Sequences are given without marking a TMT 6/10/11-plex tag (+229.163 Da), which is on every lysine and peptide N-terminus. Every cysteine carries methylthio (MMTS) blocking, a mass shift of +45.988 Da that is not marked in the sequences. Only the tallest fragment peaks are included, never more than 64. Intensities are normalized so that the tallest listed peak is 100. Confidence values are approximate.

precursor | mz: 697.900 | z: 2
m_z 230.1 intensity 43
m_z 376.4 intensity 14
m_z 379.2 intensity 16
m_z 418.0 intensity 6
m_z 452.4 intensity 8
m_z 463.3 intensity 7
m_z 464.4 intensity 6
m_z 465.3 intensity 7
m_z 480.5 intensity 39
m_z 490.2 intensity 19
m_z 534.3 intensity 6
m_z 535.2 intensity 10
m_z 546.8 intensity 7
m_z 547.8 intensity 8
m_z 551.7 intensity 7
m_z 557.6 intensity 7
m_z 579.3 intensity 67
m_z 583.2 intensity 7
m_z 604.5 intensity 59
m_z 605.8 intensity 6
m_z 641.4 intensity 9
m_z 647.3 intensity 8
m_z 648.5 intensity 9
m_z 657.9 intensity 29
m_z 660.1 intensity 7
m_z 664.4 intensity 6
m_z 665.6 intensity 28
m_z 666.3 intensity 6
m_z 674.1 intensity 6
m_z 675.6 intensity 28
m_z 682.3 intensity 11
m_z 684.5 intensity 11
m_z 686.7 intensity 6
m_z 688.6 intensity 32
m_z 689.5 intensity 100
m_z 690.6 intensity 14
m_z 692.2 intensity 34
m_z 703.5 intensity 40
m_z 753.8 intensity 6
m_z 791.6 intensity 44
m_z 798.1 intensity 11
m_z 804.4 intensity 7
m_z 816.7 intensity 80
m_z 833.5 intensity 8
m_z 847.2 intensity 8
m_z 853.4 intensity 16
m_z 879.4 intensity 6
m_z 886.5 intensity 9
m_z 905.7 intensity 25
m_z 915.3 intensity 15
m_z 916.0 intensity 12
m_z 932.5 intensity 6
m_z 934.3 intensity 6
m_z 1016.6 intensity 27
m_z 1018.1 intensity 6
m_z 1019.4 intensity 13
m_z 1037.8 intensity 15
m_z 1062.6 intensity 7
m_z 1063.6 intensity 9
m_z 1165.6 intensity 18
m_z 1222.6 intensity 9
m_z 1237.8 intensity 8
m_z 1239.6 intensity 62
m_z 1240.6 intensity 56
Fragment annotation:
mz,ion
376.4,y1
490.2,y2
604.5,y3
703.5,y4
816.7,y5
1016.6,y7
379.2,b1
480.5,b2
579.3,b3
791.6,b5
905.7,b6
1019.4,b7
463.3,b2-NH3
452.4,a2
664.4,a4
688.6,precursor-H2O²⁺
First choice: CTVIVNNK, secure
Mods: only the fixed ones; Elemental formula: C54[13C]8H109N13[15N]2O16S2; Bonds covered: 7 of 7; Protein match: Platelet endothelial cell adhesion molecule (PECAM1, P16284); Residues: 109-116; Observed mass: 1393.785 Da; Residues the ladder does not order: none

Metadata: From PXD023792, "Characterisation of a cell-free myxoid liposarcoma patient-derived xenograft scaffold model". The sample was obtained from Homo sapiens. Protease: trypsin. Spectra were acquired by CID fragmentation; the instrument was Orbitrap Fusion. Fragment m/z values are accurate only to about 0.5.